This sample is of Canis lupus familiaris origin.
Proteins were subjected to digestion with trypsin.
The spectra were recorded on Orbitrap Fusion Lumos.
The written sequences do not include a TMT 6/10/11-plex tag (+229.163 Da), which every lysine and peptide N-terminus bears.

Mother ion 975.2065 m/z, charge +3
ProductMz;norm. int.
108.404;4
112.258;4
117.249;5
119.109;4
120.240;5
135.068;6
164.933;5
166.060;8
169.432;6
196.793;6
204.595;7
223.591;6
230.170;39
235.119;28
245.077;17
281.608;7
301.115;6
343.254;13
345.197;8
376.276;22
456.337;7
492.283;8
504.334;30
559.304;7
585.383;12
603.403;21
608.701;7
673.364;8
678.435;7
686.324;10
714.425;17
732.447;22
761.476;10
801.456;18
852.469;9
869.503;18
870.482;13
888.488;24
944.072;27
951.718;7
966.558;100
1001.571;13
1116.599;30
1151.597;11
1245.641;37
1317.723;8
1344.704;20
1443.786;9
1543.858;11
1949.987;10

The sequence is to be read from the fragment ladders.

Charge 3+ and m/z 975.2065 put the neutral mass of the precursor at 2922.598 Da.

y-ion series, C-terminus onward, starting at 19.018 (water plus a proton):
y1 376.276: +357.258 = K(+229.16)
y2 504.334: +128.058 = Q
y3 603.403: +99.069 = V
y4 732.447: +129.044 = E
y5 869.503: +137.056 = H
y6 966.558: +97.055 = P
From the last y ion up to MH+: 1957.05 = a gap (residues unknown)

We read the b series from the N-terminus, starting from a proton (1.007):
b1 343.254: +342.247 = L/I with the terminal +229.16
b2 456.337: +113.083 = L/I
b3 585.383: +129.046 = E
b4 714.425: +129.042 = E
b5 801.456: +87.031 = S
b6 888.488: +87.032 = S
b7 1001.571: +113.083 = L/I
b8 1116.599: +115.028 = D
b9 1245.641: +129.042 = E
b10 1344.704: +99.063 = V
b11 1443.786: +99.082 = V

b 1443.786 plus y 966.558 differs from the neutral mass plus two protons by 514.27 = a gap (residues unknown)

Together the steps give LLEESSLDEVV(514.27 Da)PHEVQK, with each open stretch written as its mass. Any L could be I.

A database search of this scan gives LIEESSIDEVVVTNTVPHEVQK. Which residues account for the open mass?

514.27: VTNTV, 514.275 by calculation
Total: 2922.596 Da calculated, 2922.598 Da from the precursor.

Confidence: high
Marked peaks: 230.17 (whole tag), 235.12 (PH internal), 245.08 (DE internal), 343.25 (b1+), 376.28 (y1+), 456.34 (b2+), 504.33 (y2+), 585.38 (b3+), 603.40 (y3+), 714.43 (b4+), 732.45 (y4+), 801.46 (b5+), 852.47 (y5-NH3+), 869.50 (y5+), 870.48 (b6-H2O+), 888.49 (b6+), 966.56 (y6+), 1001.57 (b7+), 1116.60 (b8+), 1245.64 (b9+), 1344.70 (b10+), 1443.79 (b11+)